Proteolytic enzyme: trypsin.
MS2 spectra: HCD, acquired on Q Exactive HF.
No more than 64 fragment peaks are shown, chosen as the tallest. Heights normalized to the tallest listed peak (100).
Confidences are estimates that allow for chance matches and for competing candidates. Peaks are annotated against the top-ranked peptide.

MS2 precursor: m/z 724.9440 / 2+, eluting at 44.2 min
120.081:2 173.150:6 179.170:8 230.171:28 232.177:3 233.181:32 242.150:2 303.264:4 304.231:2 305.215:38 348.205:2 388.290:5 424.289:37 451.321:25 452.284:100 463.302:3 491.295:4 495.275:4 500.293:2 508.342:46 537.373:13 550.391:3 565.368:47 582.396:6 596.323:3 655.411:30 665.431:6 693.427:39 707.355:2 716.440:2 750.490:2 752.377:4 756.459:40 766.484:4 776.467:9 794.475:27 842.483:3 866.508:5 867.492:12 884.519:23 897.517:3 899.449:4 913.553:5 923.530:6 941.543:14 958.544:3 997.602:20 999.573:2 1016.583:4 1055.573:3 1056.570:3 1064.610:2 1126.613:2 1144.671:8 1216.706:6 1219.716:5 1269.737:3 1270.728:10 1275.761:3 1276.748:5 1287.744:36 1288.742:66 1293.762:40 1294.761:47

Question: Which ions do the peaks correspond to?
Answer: 451.321 is y1 | 508.342 is y2 | 655.411 is y3 | 756.459 is y4 | 884.519 is y5 | 997.602 is y6 | 452.284 is b1 | 565.368 is b2 | 693.427 is b3 | 794.475 is b4 | 941.543 is b5 | 866.508 is y5-H2O | 867.492 is y5-NH3 | 776.467 is b4-H2O | 923.530 is b5-H2O | 424.289 is a1 | 537.373 is a2 | 665.431 is a3 | 766.484 is a4 | 913.553 is a5 | 242.150 is int(IQ) | 120.081 is immonium F | 305.215 is tag ion

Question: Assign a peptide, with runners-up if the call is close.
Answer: (+304.21)-FIQTFGK(+304.21)
Confidence in the match: 0.99

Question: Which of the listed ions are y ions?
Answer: y1, y2, y3, y4, y5 and y6.

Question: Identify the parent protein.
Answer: DNA-dependent protein kinase catalytic subunit (PRKDC, P78527), residues 3632 to 3638.

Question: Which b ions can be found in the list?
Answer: b1, b2, b3, b4 and b5.

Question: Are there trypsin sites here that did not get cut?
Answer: The peptide contains none.